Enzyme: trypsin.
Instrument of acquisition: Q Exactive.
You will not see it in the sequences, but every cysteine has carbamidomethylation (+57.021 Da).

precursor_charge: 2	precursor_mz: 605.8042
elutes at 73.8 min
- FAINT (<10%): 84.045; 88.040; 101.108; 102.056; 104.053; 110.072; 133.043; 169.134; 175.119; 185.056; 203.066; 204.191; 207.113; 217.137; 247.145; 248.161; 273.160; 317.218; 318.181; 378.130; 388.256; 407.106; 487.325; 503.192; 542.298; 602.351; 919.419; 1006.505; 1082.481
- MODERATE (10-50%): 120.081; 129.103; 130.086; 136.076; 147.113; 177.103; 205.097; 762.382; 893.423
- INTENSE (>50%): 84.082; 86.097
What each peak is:
y1: 147.113
y3: 317.218
y4: 388.256
y5: 487.325
y6: 602.351
y7: 762.382
y8: 893.423
y9: 1006.505
b2: 205.097
b3: 318.181
y1-H2O: 129.103
y1-NH3: 130.086
a2: 177.103
internal-MCD: 407.106
immonium K-NH3: 84.082
immonium L/I: 86.097
immonium D: 88.040
immonium K: 101.108
immonium M: 104.053
immonium F: 120.081
immonium C(cam): 133.043
Possible sequences:
1) GFIMCDVAGIK | confident
Chemical formula: C53H87N13O15S2
Calculated mass: 1209.5886 Da
Matched intensity: 81%
Backbone bonds with an ion: 8 of 10
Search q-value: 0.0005
Residues the ladder does not order: G1-F2, G9-I10